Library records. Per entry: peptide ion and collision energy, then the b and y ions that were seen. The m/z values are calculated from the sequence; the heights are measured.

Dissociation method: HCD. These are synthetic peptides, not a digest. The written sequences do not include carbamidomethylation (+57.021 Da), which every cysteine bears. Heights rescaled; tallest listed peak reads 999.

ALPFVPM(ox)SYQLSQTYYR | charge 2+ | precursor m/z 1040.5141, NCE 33
175.119 417 y1
185.128 107 b2
282.181 291 b3
338.182 86 y2
429.250 257 b4
501.246 84 y3
528.318 180 b5
602.293 167 y4
730.352 142 y5
776.859 483 y12(2+)
817.384 514 y6
930.468 379 y7
1058.526 331 y8
1221.590 229 y9
1308.622 568 y10
1552.710 999 y12

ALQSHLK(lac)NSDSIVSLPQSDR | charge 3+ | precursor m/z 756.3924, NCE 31
175.119 346 y1
185.128 137 b2
253.122 19 y4(2+)
290.146 22 y2
301.648 233 y5(2+)
313.187 28 b3
358.190 73 y6(2+)
377.178 64 y3
425.743 11 b7(2+)
482.764 49 b8(2+)
505.237 76 y4
526.280 109 b9(2+)
537.278 18 b5
583.794 205 b10(2+)
602.289 999 y5
627.310 161 b11(2+)
650.362 95 b6
715.373 358 y6
733.386 50 b13(2+)
776.902 19 b14(2+)
802.405 737 y7
850.478 109 b7
865.950 18 y15(2+)
901.474 501 y8
964.521 60 b8
1014.558 87 y9
1101.590 8 y10
1166.580 43 b10
1253.612 129 b11
1366.696 56 b12

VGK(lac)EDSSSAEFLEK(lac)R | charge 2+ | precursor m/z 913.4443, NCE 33
157.097 60 b2
175.119 540 y1
357.213 772 b3
375.235 468 y2
486.256 135 b4
504.278 268 y3
601.283 85 b5
617.362 310 y4
764.430 456 y5
775.347 57 b7
893.473 442 y6
964.510 415 y7
1051.542 580 y8
1138.574 632 y9
1225.606 725 y10
1322.611 104 b12
1340.633 999 y11
1451.654 190 b13
1469.675 729 y12

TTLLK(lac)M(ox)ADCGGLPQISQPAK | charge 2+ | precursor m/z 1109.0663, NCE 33
147.113 217 y1
203.103 70 b2
218.150 200 y2
315.203 613 y3
316.187 152 b3
429.271 78 b4
443.261 115 y4
530.293 999 y5
548.311 772 y11(2+)
771.436 78 y7
868.489 514 y8

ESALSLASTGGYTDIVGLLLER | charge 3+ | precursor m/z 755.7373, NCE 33
175.119 309 y1
217.082 69 b2
288.119 92 b3
304.162 106 y2
401.203 42 b4
417.246 197 y3
488.235 51 b5
530.330 261 y4
601.319 23 b6
643.414 140 y5
672.356 55 b7
700.435 999 y6
799.504 671 y7
912.588 118 y8
974.479 28 b11
1027.615 170 y9
1128.662 157 y10
1348.747 36 y12
1353.617 78 b14
1405.769 40 y13

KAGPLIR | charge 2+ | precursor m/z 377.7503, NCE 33
175.119 999 y1
288.203 196 y2
401.287 746 y3

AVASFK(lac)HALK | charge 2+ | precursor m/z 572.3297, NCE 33
147.113 301 y1
171.113 638 b2
242.150 129 b3
260.197 72 y2
329.182 31 b4
331.234 75 y3
408.242 83 y6(2+)
451.758 191 y7(2+)
468.293 267 y4
476.250 10 b5
487.277 318 y8(2+)
536.811 69 y9(2+)
668.409 231 y5
813.425 29 b7
815.477 231 y6
884.462 48 b8
902.509 469 y7
973.547 999 y8
997.547 20 b9
1072.615 12 y9

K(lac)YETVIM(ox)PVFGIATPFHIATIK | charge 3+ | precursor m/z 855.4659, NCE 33
147.113 157 y1
260.197 118 y2
361.245 140 y3
364.187 636 b2
432.282 256 y4
463.777 92 y8(2+)
477.236 221 b7(2+)
493.229 779 b3
514.300 224 y9(2+)
545.366 220 y5
594.277 175 b4
682.425 213 y6
693.345 401 b5
806.429 492 b6
879.984 171 y16(2+)
926.546 999 y8
953.465 452 b7
1027.594 538 y9
1098.631 960 y10
1211.715 109 y11
1268.736 898 y12
1415.805 879 y13
1514.873 131 y14
1611.926 604 y15

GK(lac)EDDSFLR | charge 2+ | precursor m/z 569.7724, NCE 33
175.119 182 y1
258.145 318 b2
288.203 48 y2
387.187 43 b3
435.271 29 y3
522.303 222 y4
541.262 30 y8(2+)
637.330 205 y5
752.357 371 y6
881.400 999 y7

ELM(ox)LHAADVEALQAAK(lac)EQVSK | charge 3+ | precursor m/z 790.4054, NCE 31
147.113 999 y1
234.145 589 y2
243.134 430 b2
333.213 49 y3
431.237 109 y7(2+)
461.272 248 y4
498.745 26 b9(2+)
503.253 34 b4
563.266 230 b10(2+)
587.327 27 y10(2+)
590.314 243 y5
598.784 118 b11(2+)
640.312 63 b5
754.874 227 b14(2+)
782.387 168 b7
861.468 706 y7
897.413 209 b8
932.505 844 y8
996.482 332 b9
1060.563 369 y9
1068.536 99 b19(2+)
1120.583 15 y20(2+)
1125.525 53 b10
1173.647 12 y10
1196.562 432 b11
1309.646 208 b12
1437.704 19 b13
1508.741 30 b14
1579.778 74 b15

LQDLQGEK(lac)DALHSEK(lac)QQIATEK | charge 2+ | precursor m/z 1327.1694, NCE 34
147.113 170 y1
242.150 435 b2
357.177 999 b3
377.203 319 y3
448.240 517 y4
470.261 147 b4
561.324 232 y5
598.320 99 b5
689.383 177 y6
784.384 87 b7
817.441 124 y7
1017.557 128 y8
1028.513 139 y17(2+)
1146.600 142 y9
1206.598 107 y20(2+)
1233.632 330 y10
1370.691 246 y11
1420.707 171 b12

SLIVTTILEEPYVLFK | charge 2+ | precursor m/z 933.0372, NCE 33
147.113 67 y1
201.123 83 b2
314.207 999 b3
413.276 837 b4
514.324 135 b5
676.379 38 y11(2+)
726.903 18 y12(2+)
776.437 27 y13(2+)
1351.751 302 y11
1452.798 416 y12
1551.867 148 y13

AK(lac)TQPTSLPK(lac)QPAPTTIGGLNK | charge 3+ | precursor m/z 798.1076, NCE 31
147.113 197 y1
187.108 32 b3(2+)
216.134 35 y4(2+)
261.156 66 y2
272.160 696 b2
350.187 19 b6(2+)
373.208 188 b3
374.240 46 y3
402.235 13 y8(2+)
431.261 45 y4
450.761 354 y9(2+)
486.280 71 y10(2+)
488.283 246 y5
501.267 214 b4
534.806 120 y11(2+)
598.320 44 b5
601.367 174 y6
698.893 20 y13(2+)
699.367 55 b6
702.414 64 y7
747.420 295 y14(2+)
786.399 6 b7
803.462 70 y8
803.962 53 y15(2+)
899.483 231 b8
900.515 999 y9
971.552 93 y10
1010.557 4 y19(2+)
1068.605 926 y11
1196.652 19 b10
1196.663 19 y12
1324.711 46 b11
1492.801 11 b13
1493.832 25 y14